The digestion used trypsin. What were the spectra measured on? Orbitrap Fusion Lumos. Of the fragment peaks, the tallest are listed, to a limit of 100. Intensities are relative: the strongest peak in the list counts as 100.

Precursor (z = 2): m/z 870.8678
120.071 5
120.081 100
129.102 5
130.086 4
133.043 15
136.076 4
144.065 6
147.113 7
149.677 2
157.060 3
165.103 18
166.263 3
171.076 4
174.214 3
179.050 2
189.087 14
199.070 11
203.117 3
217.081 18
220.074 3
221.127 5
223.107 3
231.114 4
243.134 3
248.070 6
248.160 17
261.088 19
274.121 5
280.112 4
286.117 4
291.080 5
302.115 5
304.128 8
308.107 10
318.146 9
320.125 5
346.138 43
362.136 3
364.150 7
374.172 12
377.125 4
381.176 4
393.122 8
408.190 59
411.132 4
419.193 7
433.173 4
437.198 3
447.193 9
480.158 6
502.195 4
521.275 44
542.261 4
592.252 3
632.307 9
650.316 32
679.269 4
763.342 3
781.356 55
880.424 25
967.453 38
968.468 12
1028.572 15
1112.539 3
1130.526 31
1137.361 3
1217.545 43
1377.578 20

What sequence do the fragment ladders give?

Precursor neutral mass is 1739.721 Da (m/z 870.8678, charge state 2+).

y series | from C-terminus | start H2O + H+ (19.018):
y1 147.113: +128.095 = K
y2 248.160: +101.047 = T
y3 408.190: +160.030 = C(+57.02)
y4 521.275: +113.085 = L/I
y5 650.316: +129.041 = E
y6 781.356: +131.040 = M
y7 880.424: +99.068 = V
y8 967.453: +87.029 = S
y9 1130.526: +163.073 = Y
y10 1217.545: +87.019 = S
y11 1377.578: +160.033 = C(+57.02)
From the final y ion to the whole peptide (MH+): 363.15 = residues left unassigned

b ladder, starting at 1.007 for a proton, read from the N-terminus:
b2 217.081: +216.074 = tentatively D + T, or E + S, order unknown
b3 364.150: +147.069 = F

So far the sequence reads [216.074 Da]FC[Carbamidomethyl]SYSVMELC[Carbamidomethyl]TK, with masses in place of the unread parts. Read L as L or I.

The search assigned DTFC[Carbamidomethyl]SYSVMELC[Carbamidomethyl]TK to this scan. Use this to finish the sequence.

216.074 = DT (calculated 216.075)
Its calculated mass is 1739.720 Da, and the precursor gives 1739.721.

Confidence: 99%
Annotation:
120.081 F immonium
129.102 y(1)-H2O
130.086 y(1)-NH3
133.043 C(cam) immonium
136.076 Y immonium
147.113 y(1)
189.087 a(2)
199.070 b(2)-H2O
217.081 b(2)
220.074 internal C[Carbamidomethyl]S-CO
231.114 internal VM
243.134 internal EL
248.070 internal C[Carbamidomethyl]S
248.160 y(2)
261.088 internal ME
274.121 internal LC[Carbamidomethyl]
280.112 internal FC[Carbamidomethyl]-CO
308.107 internal FC[Carbamidomethyl]
318.146 internal SVM
346.138 b(3)-H2O
364.150 b(3)
374.172 internal MEL
393.122 internal C[Carbamidomethyl]SY-H2O
408.190 y(3)
411.132 internal C[Carbamidomethyl]SY
437.198 internal SYSV
447.193 internal SVME
521.275 y(4)
632.307 y(5)-H2O
650.316 y(5)
763.342 y(6)-H2O
781.356 y(6)
880.424 y(7)
967.453 y(8)
1130.526 y(9)
1217.545 y(10)
1377.578 y(11)